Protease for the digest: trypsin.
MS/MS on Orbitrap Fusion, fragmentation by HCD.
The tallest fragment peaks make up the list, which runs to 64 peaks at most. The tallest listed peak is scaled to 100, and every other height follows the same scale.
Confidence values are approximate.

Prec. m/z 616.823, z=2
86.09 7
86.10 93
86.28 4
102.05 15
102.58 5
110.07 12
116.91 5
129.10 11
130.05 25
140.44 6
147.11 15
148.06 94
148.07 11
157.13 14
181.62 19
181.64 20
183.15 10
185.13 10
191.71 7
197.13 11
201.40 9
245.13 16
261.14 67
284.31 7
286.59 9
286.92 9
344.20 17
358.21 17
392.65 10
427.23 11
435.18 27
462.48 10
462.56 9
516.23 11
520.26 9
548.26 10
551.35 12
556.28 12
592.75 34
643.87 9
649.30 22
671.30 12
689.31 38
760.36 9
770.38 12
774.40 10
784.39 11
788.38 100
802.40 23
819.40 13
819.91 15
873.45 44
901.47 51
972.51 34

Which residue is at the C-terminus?
Glutamate, written E.

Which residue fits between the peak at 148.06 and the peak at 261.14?
Here the gap is 113.08, a match for leucine or isoleucine (L/I) with its residue mass of 113.08.

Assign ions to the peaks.
86.10: L/I immonium, 102.05: E immonium, 130.05: y1-18, 148.06: y1, 157.13: internal IA-28, 185.13: internal IA, 197.13: b2, 245.13: internal PF, 261.14: y2, 344.20: b3, 358.21: internal PFI, 689.31: internal PFISED, 770.38: b7-18, 788.38: b7, 901.47: b8, 972.51: b9

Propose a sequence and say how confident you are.
VPFISEDIALE (almost certain)

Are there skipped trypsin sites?
Missed cleavages: none.

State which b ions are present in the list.
b2, b3, b7, b8 and b9.

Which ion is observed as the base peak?
That peak, m/z 788.38, is b7: the first 7 residues (VPFISED), charge 1+.